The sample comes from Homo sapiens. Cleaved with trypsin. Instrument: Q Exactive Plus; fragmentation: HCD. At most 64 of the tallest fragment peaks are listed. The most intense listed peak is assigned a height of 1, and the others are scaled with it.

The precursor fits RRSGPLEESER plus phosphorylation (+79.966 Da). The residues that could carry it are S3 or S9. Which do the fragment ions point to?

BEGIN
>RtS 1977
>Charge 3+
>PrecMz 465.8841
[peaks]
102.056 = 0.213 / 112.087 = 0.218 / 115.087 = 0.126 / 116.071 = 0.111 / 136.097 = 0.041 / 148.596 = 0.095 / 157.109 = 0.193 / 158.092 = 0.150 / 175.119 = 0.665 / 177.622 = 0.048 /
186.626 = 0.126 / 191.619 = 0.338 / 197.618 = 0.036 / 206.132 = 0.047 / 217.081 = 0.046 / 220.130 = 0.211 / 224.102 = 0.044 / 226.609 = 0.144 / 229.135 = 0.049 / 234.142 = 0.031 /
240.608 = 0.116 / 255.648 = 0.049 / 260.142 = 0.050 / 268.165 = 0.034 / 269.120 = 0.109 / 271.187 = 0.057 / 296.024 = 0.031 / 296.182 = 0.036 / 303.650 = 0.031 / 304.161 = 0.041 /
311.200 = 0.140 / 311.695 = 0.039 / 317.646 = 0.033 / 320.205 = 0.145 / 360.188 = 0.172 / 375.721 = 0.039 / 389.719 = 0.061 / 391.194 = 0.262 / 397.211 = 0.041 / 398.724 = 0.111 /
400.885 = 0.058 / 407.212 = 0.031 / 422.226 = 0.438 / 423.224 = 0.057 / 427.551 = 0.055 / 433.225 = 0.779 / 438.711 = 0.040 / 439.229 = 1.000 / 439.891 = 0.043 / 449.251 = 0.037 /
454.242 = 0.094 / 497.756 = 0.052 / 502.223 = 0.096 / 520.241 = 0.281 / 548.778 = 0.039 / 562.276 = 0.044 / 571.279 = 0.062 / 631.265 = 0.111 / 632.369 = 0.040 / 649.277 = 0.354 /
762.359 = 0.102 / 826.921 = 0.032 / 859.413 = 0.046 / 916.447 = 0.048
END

The modification must be on S3, not on S9, to fit y3 at 391.194, y4 at 520.241 and y5 at 649.277. The answer is S3, corresponding to RRS(ph)GPLEESER.

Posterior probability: 99%
Marked peaks: {"102.056": "imm E", "112.087": "imm R-NH3", "148.596": "b2-NH3^2", "157.109": "b2^2", "158.092": "y1-NH3", "175.119": "y1", "191.619": "b3-H3PO4^2", "217.081": "internal-ES", "220.130": "b4-H3PO4^2", "240.608": "b3^2", "268.165": "internal-GPL", "269.120": "b4^2", "296.182": "b2-NH3", "304.161": "y2", "317.646": "b5^2", "389.719": "b7-H3PO4^2", "391.194": "y3", "397.211": "internal-GPLE", "433.225": "precursor-H3PO4^3", "438.711": "b7^2", "454.242": "b8-H3PO4^2", "497.756": "b9-H3PO4^2", "502.223": "y4-H2O", "520.241": "y4", "562.276": "b10-H3PO4^2", "571.279": "y10-H3PO4^2", "631.265": "y5-H2O", "649.277": "y5", "762.359": "y6", "859.413": "y7", "916.447": "y8"}